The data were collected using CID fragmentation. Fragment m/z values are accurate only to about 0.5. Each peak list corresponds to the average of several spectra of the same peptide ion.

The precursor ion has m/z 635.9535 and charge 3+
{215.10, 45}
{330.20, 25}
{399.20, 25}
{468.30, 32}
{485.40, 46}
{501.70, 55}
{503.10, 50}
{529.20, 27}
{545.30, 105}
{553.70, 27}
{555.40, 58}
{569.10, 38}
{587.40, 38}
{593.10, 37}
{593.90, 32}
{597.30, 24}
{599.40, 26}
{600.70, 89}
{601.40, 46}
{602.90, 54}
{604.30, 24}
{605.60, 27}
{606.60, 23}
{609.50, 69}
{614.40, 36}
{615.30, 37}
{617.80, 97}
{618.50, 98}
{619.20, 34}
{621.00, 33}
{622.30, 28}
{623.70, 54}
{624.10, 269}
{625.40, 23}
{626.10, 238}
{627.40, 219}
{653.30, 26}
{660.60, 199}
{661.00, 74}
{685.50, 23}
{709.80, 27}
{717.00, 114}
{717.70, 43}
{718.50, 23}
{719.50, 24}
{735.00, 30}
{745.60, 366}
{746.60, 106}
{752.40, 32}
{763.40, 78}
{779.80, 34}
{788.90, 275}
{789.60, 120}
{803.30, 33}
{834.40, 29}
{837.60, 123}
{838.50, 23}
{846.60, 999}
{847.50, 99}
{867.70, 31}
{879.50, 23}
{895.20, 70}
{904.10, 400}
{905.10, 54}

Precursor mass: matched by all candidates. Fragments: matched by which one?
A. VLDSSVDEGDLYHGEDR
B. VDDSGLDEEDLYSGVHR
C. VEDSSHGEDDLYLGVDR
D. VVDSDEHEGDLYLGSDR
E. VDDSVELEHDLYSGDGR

Answer: B (VDDSGLDEEDLYSGVHR). Number of matched b and y ions: 7 for A, 13 for B, 4 for C, 1 for D and 7 for E.

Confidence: confident
Peak annotations:
- b2, 215.10
- b3, 330.20
- b4-H2O, 399.20
- y4, 468.30
- y5, 555.40
- b6, 587.40
- y11^2, 660.60
- y12^2, 717.00
- y13^2, 745.60
- y14^2 or b15-H2O^2, 788.90
- y15-H2O^2, 837.60
- y15^2, 846.60
- y16^2, 904.10